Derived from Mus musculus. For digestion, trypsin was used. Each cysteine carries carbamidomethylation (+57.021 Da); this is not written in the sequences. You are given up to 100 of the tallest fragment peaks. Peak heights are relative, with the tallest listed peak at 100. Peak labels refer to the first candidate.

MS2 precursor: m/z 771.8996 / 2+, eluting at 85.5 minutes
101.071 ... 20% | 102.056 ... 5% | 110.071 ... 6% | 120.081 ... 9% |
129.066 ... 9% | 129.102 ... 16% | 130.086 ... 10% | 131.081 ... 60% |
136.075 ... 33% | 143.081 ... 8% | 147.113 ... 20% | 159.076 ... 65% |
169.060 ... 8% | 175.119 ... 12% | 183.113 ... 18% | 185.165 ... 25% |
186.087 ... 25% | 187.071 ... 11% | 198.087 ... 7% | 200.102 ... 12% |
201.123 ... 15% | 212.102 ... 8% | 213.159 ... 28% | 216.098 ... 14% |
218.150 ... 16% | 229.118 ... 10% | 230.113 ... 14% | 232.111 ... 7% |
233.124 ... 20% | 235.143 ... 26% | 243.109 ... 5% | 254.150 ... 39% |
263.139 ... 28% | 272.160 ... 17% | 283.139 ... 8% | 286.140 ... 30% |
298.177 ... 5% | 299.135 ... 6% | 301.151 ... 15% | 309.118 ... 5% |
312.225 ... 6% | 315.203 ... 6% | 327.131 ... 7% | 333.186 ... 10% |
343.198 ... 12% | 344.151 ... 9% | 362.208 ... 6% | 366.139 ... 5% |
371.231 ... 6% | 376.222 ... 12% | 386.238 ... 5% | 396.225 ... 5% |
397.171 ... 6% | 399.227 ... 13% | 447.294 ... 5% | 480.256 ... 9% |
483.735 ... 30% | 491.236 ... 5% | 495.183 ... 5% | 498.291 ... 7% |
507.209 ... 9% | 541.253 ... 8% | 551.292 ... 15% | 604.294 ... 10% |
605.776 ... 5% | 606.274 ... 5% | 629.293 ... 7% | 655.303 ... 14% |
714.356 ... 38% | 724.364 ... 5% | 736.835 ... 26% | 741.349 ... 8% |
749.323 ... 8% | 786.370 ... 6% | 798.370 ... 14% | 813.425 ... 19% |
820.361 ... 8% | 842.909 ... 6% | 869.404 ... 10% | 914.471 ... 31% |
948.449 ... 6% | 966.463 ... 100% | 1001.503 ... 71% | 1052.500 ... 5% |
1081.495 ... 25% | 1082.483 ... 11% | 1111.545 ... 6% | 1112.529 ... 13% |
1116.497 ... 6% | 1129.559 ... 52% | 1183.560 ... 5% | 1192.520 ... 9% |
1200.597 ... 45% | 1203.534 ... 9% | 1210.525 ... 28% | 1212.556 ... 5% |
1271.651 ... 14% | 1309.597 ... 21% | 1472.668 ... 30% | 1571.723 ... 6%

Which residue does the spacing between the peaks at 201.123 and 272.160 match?
gap=71.037; residue=alanine (A); residue mass=71.037

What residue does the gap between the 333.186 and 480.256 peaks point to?
Difference 147.070, in line with phenylalanine (F) (residue mass 147.068).

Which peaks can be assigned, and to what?
175.12 y1 +R
333.19 y3 +SA
480.26 y4 +F
551.29 y5 +A
714.36 y6 +Y
813.43 y7 +V
914.47 y8 +T
1001.50 y9 +S
1129.56 y10 +Q
1200.60 y11 +A
201.12 b2 +LS
272.16 b3 +A
343.20 b4 +A
1111.55 y10-H2O
1112.53 y10-NH3
1183.56 y11-NH3
183.11 b2-H2O
254.15 b3-H2O
396.23 b5-H2O
315.20 a4
212.10 internal-SAA-H2O
230.11 internal-SAA
301.15 internal-SAAA
101.07 imm Q
120.08 imm F
136.08 imm Y

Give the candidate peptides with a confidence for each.
1. LSAAAQSTVYAFSAR (0.99)

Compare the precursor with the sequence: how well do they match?
Theoretical m/z = 771.8992, thus error = +0.5 ppm.

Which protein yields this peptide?
Glutathione peroxidase 1 (Gpx1, P11352), residues 6 to 20.

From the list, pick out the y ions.
y1, y3, y4, y5, y6, y7, y8, y9, y10 and y11.